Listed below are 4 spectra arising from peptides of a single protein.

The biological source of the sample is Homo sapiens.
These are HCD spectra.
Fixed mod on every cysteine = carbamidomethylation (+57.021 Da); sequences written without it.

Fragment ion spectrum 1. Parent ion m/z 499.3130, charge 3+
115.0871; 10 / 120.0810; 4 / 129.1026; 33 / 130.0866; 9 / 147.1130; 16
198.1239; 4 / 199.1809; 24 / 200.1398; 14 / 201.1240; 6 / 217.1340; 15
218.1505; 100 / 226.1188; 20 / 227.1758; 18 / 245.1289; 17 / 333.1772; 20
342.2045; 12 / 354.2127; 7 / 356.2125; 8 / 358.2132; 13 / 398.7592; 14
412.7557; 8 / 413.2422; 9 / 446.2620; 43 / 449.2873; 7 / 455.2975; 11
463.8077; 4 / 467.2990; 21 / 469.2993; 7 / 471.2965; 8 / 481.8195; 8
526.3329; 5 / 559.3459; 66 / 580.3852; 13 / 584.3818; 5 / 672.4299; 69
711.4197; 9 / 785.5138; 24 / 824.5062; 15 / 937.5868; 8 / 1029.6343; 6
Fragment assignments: {"y1 +K": 147.1130, "y2 +A": 218.1505, "y3 +D": 333.1772, "y4 +L": 446.2620, "y5 +I": 559.3459, "y6 +L": 672.4299, "y7 +L": 785.5138, "y9 +PF": 1029.6343, "b2 +PQ": 226.1188, "b3 +K": 354.2127, "b4 +L": 467.2990, "b6 +PF": 711.4197, "b6^2": 356.2125, "b7 +L": 824.5062, "b7^2": 412.7557, "b8 +L": 937.5868, "b8^2": 469.2993, "y1-H2O": 129.1026, "y1-NH3": 130.0866, "y2-H2O": 200.1398, "y2-NH3": 201.1240, "b4-H2O": 449.2873, "a2": 198.1239, "internal-LL-CO": 199.1809, "internal-PF-CO": 217.1340, "internal-LL": 227.1758, "internal-PF": 245.1289, "internal-ILD": 342.2045, "internal-LPF": 358.2132, "internal-ILDA": 413.2422, "internal-LPFL": 471.2965, "internal-PFLLI": 584.3818, "Imm-F": 120.0810}
Proposed peptides:
- PQKLPFLLILDAK	high, 99%

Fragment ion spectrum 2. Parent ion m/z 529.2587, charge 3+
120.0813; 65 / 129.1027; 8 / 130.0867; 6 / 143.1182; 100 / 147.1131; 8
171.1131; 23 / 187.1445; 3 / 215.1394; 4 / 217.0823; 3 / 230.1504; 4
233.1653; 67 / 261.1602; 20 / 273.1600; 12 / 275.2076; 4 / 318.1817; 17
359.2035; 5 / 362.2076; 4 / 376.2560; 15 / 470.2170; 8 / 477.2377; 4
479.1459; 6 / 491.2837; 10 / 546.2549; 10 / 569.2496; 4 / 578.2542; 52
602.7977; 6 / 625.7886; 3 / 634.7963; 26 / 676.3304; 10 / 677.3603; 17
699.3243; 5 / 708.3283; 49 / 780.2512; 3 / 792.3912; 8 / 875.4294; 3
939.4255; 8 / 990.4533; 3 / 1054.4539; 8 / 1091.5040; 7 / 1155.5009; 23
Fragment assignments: {"y1 +K": 147.1131, "y2 +K": 275.2076, "y3 +T": 376.2560, "y4 +D": 491.2837, "y5 +W": 677.3603, "y6 +D": 792.3912, "y7 +M[+15.9949]": 939.4255, "y7^2": 470.2170, "y8 +D": 1054.4539, "y9 +T": 1155.5009, "y9^2": 578.2542, "y10^2 +I": 634.7963, "y11^2 +F": 708.3283, "b2 +GL": 171.1131, "b3 +F": 318.1817, "y1-H2O": 129.1027, "y1-NH3": 130.0867, "y7-CH4SO": 875.4294, "y8-CH4SO": 990.4533, "y9-CH4SO": 1091.5040, "y9-CH4SO^2": 546.2549, "y9-H2O^2": 569.2496, "y10-CH4SO^2": 602.7977, "y10-H2O^2": 625.7886, "y11-CH4SO^2": 676.3304, "y11-H2O^2": 699.3243, "a2": 143.1182, "internal-IT-CO": 187.1445, "internal-IT": 215.1394, "internal-TD": 217.0823, "internal-TK": 230.1504, "internal-LF-CO": 233.1653, "internal-LF": 261.1602, "internal-FIT": 362.2076, "internal-FITD": 477.2377, "internal-TDM[+15.9949]D": 479.1459, "Imm-F": 120.0813}
Proposed peptides:
- GLFITDM[+15.9949]DWDTKK	high, 99%

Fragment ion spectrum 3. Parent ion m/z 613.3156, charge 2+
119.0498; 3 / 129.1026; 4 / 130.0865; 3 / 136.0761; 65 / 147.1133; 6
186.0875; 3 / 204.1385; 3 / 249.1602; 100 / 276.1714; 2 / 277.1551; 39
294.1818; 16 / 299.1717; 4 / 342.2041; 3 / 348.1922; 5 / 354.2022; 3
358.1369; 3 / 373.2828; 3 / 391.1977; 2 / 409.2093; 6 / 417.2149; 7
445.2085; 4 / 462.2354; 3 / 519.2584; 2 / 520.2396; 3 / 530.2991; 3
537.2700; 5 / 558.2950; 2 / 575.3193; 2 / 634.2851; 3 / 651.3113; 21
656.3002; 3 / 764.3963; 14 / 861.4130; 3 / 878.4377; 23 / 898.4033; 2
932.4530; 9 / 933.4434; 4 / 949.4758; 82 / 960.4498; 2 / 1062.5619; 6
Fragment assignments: {"y1 +K": 147.1133, "y2 +F": 294.1818, "y3 +D": 409.2093, "y4 +Q": 537.2700, "y5 +N": 651.3113, "y6 +L": 764.3963, "y7 +N": 878.4377, "y8 +A": 949.4758, "y9 +L": 1062.5619, "b2 +YL": 277.1551, "b3 +A": 348.1922, "b4 +N": 462.2354, "b5 +L": 575.3193, "b8 +NQD": 932.4530, "y1-H2O": 129.1026, "y1-NH3": 130.0865, "y2-H2O": 276.1714, "y3-H2O": 391.1977, "y4-H2O": 519.2584, "y4-NH3": 520.2396, "y5-NH3": 634.2851, "y7-NH3": 861.4130, "b4-NH3": 445.2085, "b5-NH3": 558.2950, "a2": 249.1602, "internal-AN": 186.0875, "internal-LAN": 299.1717, "internal-NQD": 358.1369, "Imm-Y": 136.0761}
Proposed peptides:
- YLANLNQDFK	high, 99%

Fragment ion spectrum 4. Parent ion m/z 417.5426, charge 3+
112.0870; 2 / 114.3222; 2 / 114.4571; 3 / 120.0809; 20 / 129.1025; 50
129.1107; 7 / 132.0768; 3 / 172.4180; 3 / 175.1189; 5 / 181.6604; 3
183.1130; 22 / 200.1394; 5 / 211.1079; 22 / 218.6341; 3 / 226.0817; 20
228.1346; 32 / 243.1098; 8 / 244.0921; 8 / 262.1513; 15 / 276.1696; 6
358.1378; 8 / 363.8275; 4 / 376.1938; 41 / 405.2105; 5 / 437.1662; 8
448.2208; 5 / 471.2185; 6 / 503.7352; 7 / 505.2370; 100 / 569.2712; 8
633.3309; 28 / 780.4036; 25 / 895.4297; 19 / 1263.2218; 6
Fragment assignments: {"y1 +R": 175.1189, "y2 +S": 262.1513, "y3 +N": 376.1938, "y4 +E": 505.2370, "y5 +K": 633.3309, "y6 +F": 780.4036, "y7 +D": 895.4297, "y7^2": 448.2208, "y9^2 +NQ": 569.2712, "b2 +LN": 228.1346, "b4 +QD": 471.2185, "y8-NH3^2": 503.7352, "b2-NH3": 211.1079, "a2": 200.1394, "internal-NQ": 243.1098, "internal-QD": 244.0921, "internal-FK": 276.1696, "internal-NQD": 358.1378, "internal-FKE": 405.2105, "Imm-R-NH3": 112.0870, "Imm-F": 120.0809}
Proposed peptides:
- LNQDFKENSR	high, 99%

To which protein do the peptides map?
Beta,beta-carotene 15,15'-dioxygenase (BCO1, Q9HAY6).

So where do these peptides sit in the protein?
YLANLNQDFK (336-345), LNQDFKENSR (340-349), PQKLPFLLILDAK (483-495), GLFITDMDWDTKK (515-527).

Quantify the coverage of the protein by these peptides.
A total of 40 of 547 residues (7%).